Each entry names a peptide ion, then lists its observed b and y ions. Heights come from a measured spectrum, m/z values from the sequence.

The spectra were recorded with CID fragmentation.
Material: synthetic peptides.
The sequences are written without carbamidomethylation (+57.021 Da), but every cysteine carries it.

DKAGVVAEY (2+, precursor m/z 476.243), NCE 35
182.08   4800 <y1>;
244.13   1100 <b2>;
311.12   2000 <y2>;
315.17   600 <b3>;
321.18   200 <b7(2+)>;
372.19   500 <b4>;
382.16   3301 <y3>;
385.71   2100 <b8(2+)>;
418.73   1100 <y8(2+)>;
471.26   1400 <b5>;
481.23   600 <y4>;
570.32   5400 <b6>;
580.30   300 <y5>;
637.32   600 <y6>;
641.36   3799 <b7>;
708.36   3101 <y7>;
770.40   10000 <b8>

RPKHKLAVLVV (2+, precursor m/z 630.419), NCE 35
254.16   200 <b2>;
371.27   200 <y7(2+)>;
382.26   200 <b3>;
416.27   100 <b7(2+)>;
465.80   1000 <b8(2+)>;
519.32   100 <b4>;
522.35   3401 <b9(2+)>;
571.88   10000 <b10(2+)>;
613.43   1000 <y6>;
647.41   200 <b5>;
760.49   200 <b6>;
831.53   200 <b7>;
930.60   400 <b8>

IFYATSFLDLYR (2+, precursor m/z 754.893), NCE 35
261.16   2200 <b2>;
338.18   2400 <y2>;
413.73   100 <y6(2+)>;
424.22   3201 <b3>;
451.27   2000 <y3>;
457.24   200 <y7(2+)>;
495.26   2100 <b4>;
507.77   700 <y8(2+)>;
566.29   7700 <y4>;
596.31   1200 <b5>;
624.82   2900 <y10(2+)>;
679.38   6602 <y5>;
683.34   2200 <b6>;
698.35   1500 <y11(2+)>;
826.45   7002 <y6>;
830.41   1801 <b7>;
913.48   9302 <y7>;
943.49   2800 <b8>;
1014.53   10000 <y8>;
1058.52   1300 <b9>;
1085.56   5801 <y9>;
1171.60   1600 <b10>;
1248.63   8701 <y10>;
1334.67   1500 <b11>;
1395.69   500 <y11>

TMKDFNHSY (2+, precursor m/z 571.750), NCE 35
182.08   500 <y1>;
233.10   1000 <b2>;
269.11   1500 <y2>;
361.19   300 <b3>;
391.66   200 <y6(2+)>;
406.17   1100 <y3>;
437.70   1801 <b7(2+)>;
455.71   5801 <y7(2+)>;
476.22   1400 <b4>;
481.21   10000 <b8(2+)>;
520.22   600 <y4>;
521.23   1300 <y8(2+)>;
623.29   500 <b5>;
667.28   1400 <y5>;
737.33   700 <b6>;
782.31   3601 <y6>;
874.39   2200 <b7>;
910.41   3899 <y7>;
961.42   300 <b8>

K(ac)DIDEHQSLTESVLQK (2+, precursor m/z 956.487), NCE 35
275.17   200 <y2>;
286.14   700 <b2>;
388.26   1801 <y3>;
399.22   1000 <b3>;
487.32   1700 <y4>;
498.23   300 <b8(2+)>;
514.25   2400 <b4>;
554.77   300 <b9(2+)>;
566.81   200 <y10(2+)>;
574.36   3000 <y5>;
605.29   400 <b10(2+)>;
635.34   500 <y11(2+)>;
643.29   1000 <b5>;
669.81   1000 <b11(2+)>;
699.86   900 <y12(2+)>;
703.40   2600 <y6>;
713.33   1400 <b12(2+)>;
757.38   900 <y13(2+)>;
762.86   700 <b13(2+)>;
780.35   5098 <b6>;
804.45   5498 <y7>;
813.92   10000 <y14(2+)>;
819.40   2800 <b14(2+)>;
871.43   400 <y15(2+)>;
883.43   1400 <b15(2+)>;
908.41   6299 <b7>;
917.53   3201 <y8>;
995.44   2000 <b8>;
1004.56   7700 <y9>;
1108.53   4500 <b9>;
1132.62   4600 <y10>;
1209.57   6401 <b10>;
1269.68   6201 <y11>;
1338.62   3701 <b11>;
1398.72   4099 <y12>;
1425.65   900 <b12>;
1513.75   2200 <y13>;
1524.72   2800 <b13>;
1626.83   500 <y14>;
1637.80   5298 <b14>;
1741.86   100 <y15>;
1765.86   1000 <b15>

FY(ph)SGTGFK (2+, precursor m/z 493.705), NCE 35
294.18   200 <y2>;
351.20   400 <y3>;
391.11   5400 <b2>;
452.25   200 <y4>;
478.14   500 <b3>;
509.27   700 <y5>;
596.30   10000 <y6>;
693.23   100 <b6>;
839.33   1600 <y7>;
840.30   500 <b7>

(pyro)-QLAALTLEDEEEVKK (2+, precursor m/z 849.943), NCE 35
275.21   300 <y2>;
296.16   2500 <b3>;
367.20   4399 <b4>;
374.28   600 <y3>;
480.28   1600 <b5>;
503.32   900 <y4>;
559.78   400 <y9(2+)>;
581.33   2700 <b6>;
610.31   1801 <y10(2+)>;
632.36   1000 <y5>;
666.85   2600 <y11(2+)>;
694.41   600 <b7>;
702.37   2700 <y12(2+)>;
737.89   1500 <y13(2+)>;
761.40   3701 <y6>;
776.89   300 <b14(2+)>;
794.43   300 <y14(2+)>;
823.46   800 <b8>;
876.43   3701 <y7>;
938.48   200 <b9>;
1005.47   6401 <y8>;
1067.53   400 <b10>;
1118.56   6401 <y9>;
1196.57   300 <b11>;
1219.61   10000 <y10>;
1325.61   300 <b12>;
1332.69   1600 <y11>;
1403.73   100 <y12>;
1424.68   200 <b13>;
1552.77   100 <b14>

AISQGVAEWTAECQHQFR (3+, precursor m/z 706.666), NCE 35
538.24   300 <y8(2+)>;
556.31   200 <b6>;
588.76   100 <y9(2+)>;
627.35   200 <b7>;
681.80   400 <y10(2+)>;
746.33   600 <y11(2+)>;
781.84   2800 <y12(2+)>;
831.38   900 <y13(2+)>;
859.89   4500 <y14(2+)>;
923.92   1100 <y15(2+)>;
967.43   10000 <y16(2+)>

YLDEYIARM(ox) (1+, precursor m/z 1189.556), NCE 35
521.22   156 <b4>;
669.34   2188 <y5>;
684.29   625 <b5>;
797.37   938 <b6>;
798.38   10000 <y6>;
868.41   469 <b7>;
913.41   625 <y7>;
1024.51   7344 <b8>;
1026.49   469 <y8>

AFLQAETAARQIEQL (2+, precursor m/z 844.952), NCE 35
260.16   400 <y2>;
389.20   700 <y3>;
460.26   100 <b4>;
502.29   300 <y4>;
531.29   200 <b5>;
594.31   1100 <b11(2+)>;
615.33   200 <y11(2+)>;
630.35   700 <y5>;
650.85   1400 <b12(2+)>;
660.34   400 <b6>;
679.36   300 <y12(2+)>;
715.38   3401 <b13(2+)>;
735.90   200 <y13(2+)>;
761.38   400 <b7>;
779.40   10000 <b14(2+)>;
786.45   1600 <y6>;
832.42   500 <b8>;
857.48   1400 <y7>;
903.46   1000 <b9>;
928.52   600 <y8>;
1029.57   600 <y9>;
1059.56   2000 <b10>;
1158.61   400 <y10>;
1187.62   1400 <b11>;
1229.65   400 <y11>;
1300.70   5098 <b12>;
1429.74   3501 <b13>

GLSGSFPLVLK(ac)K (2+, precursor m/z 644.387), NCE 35
258.14   600 <b3>;
315.17   300 <b4>;
317.22   1600 <y2>;
370.26   400 <y6(2+)>;
402.20   1100 <b5>;
430.30   3401 <y3>;
443.79   400 <y7(2+)>;
487.31   300 <y8(2+)>;
515.82   1100 <y9(2+)>;
529.37   1200 <y4>;
549.27   3101 <b6>;
559.33   4900 <y10(2+)>;
571.33   800 <b11(2+)>;
615.88   2200 <y11(2+)>;
739.51   10000 <y6>;
759.40   900 <b8>;
858.47   3201 <b9>;
886.58   3101 <y7>;
971.56   1100 <b10>;
973.61   1200 <y8>;
1030.63   1400 <y9>;
1117.66   1000 <y10>;
1141.66   2400 <b11>

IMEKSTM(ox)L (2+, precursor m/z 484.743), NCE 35
245.13   2600 <b2>;
279.14   300 <y2>;
362.68   200 <y6(2+)>;
374.17   600 <b3>;
380.18   200 <y3>;
419.20   3000 <b7(2+)>;
428.20   1200 <y7(2+)>;
467.22   3999 <y4>;
502.27   200 <b4>;
589.30   200 <b5>;
595.31   1100 <y5>;
690.35   400 <b6>;
724.35   10000 <y6>;
837.38   2300 <b7>;
855.40   1700 <y7>